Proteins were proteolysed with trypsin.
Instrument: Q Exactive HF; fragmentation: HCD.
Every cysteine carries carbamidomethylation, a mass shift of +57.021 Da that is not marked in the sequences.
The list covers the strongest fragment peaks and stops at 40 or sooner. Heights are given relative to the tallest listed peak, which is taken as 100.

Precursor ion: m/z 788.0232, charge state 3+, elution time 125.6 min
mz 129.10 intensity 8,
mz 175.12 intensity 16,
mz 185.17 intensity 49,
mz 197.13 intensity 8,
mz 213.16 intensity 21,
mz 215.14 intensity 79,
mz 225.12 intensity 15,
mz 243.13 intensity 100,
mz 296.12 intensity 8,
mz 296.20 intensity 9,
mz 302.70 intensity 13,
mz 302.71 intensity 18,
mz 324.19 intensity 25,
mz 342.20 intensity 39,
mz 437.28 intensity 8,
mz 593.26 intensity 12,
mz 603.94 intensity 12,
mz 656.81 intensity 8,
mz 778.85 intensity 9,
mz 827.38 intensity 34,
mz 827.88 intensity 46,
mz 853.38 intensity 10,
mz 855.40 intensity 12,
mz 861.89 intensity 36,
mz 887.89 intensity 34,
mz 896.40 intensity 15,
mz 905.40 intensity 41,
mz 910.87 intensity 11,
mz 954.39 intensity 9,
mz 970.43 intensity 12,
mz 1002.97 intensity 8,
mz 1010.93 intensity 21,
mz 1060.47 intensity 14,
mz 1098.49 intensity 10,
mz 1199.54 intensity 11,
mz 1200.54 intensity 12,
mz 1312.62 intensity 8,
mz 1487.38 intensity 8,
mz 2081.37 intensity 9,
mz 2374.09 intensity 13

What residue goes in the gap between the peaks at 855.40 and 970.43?
The two peaks differ by 115.03; this matches aspartate (D), residue mass 115.03.

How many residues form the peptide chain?
Residues: 19.

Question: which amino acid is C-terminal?
Arginine, R.

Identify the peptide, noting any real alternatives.
ELVLSS[Phospho]PEDLTQDFEEM[Oxidation]KR - 99%

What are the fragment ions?
175.12: y1 | 855.40: y6 | 970.43: y7 | 1098.49: y8 | 1199.54: y9 | 1312.62: y10 | 656.81: y10^2 | 778.85: y12^2 | 827.38: y13^2 | 910.87: y14^2 | 954.39: y15^2 | 1010.93: y16^2 | 1060.47: y17^2 | 243.13: b2 | 342.20: b3 | 861.89: y14-H3PO4^2 | 905.40: y15-H3PO4^2 | 225.12: b2-H2O | 324.19: b3-H2O | 437.28: b4-H2O | 215.14: a2 | 185.17: internal LV-CO | 213.16: internal LV | 827.88: y13^2+i | 1200.54: y9+i